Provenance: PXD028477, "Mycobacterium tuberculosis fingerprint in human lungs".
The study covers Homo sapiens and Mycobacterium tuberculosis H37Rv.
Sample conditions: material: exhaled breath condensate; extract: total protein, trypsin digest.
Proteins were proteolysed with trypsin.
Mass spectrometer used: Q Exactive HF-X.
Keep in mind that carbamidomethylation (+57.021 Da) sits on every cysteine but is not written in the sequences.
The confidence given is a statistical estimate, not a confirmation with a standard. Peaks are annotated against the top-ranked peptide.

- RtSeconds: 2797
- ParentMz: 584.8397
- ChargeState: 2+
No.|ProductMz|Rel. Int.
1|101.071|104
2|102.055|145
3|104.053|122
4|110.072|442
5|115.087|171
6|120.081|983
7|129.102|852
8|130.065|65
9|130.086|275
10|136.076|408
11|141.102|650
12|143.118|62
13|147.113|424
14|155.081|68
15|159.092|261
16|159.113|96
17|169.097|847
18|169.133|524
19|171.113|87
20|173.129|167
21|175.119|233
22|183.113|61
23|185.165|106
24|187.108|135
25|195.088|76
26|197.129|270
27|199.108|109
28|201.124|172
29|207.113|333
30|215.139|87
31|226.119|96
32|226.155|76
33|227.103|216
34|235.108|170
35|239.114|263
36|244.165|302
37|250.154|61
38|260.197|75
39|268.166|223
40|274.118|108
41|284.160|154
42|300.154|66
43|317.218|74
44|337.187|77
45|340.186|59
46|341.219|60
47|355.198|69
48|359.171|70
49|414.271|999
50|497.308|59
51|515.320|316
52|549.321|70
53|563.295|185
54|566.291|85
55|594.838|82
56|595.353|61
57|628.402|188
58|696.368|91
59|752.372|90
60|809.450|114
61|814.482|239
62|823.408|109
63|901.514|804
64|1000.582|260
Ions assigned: 129.102 (y1-H2O) | 130.086 (y1-NH3) | 141.102 (a2) | 143.118 (internal-GL-CO) | 147.113 (y1) | 155.081 (internal-PG) | 159.092 (immonium W) | 159.113 (internal-VS-CO) | 169.097 (b2) | 169.133 (internal-PV-CO) | 171.113 (internal-GL) | 187.108 (internal-VS) | 197.129 (internal-PV) | 199.108 (internal-TP) | 215.139 (internal-IT) | 250.154 (b3-H2O) | 260.197 (y2) | 268.166 (b3) | 274.118 (internal-SW) | 284.160 (internal-PVS) | 317.218 (y3) | 337.187 (b4-H2O) | 355.198 (b4) | 414.271 (y4) | 497.308 (y5-H2O) | 515.320 (y5) | 549.321 (y10 2+) | 628.402 (y6) | 814.482 (y7) | 901.514 (y8) | 1000.582 (y9)
Best match: APVSWITPGLK
Certainty: 99%
PTMs: none; Chemical formula: C56H89N13O14; Precursor error: -0.3 ppm; Matched intensity: 60%; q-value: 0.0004; Source protein: Alpha-1B-glycoprotein (A1BG, P04217); Organism: Homo sapiens